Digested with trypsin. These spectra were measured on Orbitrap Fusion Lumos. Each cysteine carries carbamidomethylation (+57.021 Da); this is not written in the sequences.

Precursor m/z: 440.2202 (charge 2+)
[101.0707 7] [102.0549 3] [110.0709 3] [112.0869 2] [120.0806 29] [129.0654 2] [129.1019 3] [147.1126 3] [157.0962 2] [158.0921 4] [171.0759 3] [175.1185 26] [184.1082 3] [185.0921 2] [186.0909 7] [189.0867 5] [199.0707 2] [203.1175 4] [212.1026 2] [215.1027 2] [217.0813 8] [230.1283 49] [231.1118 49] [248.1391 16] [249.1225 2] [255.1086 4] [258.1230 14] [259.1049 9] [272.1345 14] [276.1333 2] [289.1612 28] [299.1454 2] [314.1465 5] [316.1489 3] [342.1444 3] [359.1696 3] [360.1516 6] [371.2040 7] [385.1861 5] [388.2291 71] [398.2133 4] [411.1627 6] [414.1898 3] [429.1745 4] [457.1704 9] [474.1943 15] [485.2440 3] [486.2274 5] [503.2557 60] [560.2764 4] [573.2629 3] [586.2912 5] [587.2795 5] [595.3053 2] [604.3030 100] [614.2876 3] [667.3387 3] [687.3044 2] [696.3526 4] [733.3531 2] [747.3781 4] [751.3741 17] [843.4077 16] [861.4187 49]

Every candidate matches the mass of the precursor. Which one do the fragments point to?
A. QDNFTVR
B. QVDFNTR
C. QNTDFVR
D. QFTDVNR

The answer is D, QFTDVNR.

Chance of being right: 99%
Labelled peaks: {"604.30": "y5", "388.23": "y3", "503.26": "y4", "231.11": "FT-H2O internal", "120.08": "imm. F", "289.16": "y2", "175.12": "y1", "751.37": "y6", "248.14": "a2", "474.19": "b4-H2O", "272.13": "y2-NH3", "258.12": "b2-H2O", "259.10": "b2-NH3", "217.08": "TD internal", "371.20": "y3-NH3", "101.07": "a1", "360.15": "b3-NH3", "586.29": "y5-H2O", "587.28": "y5-NH3", "189.09": "TD-CO internal", "486.23": "y4-NH3", "158.09": "y1-NH3", "359.17": "b3-H2O", "485.24": "y4-H2O", "573.26": "b5-H2O", "316.15": "TDV internal", "112.09": "imm. R-NH3", "276.13": "b2", "249.12": "FT internal", "687.30": "b6-H2O", "199.07": "TD-H2O internal", "733.35": "y6-H2O", "215.10": "DV internal"}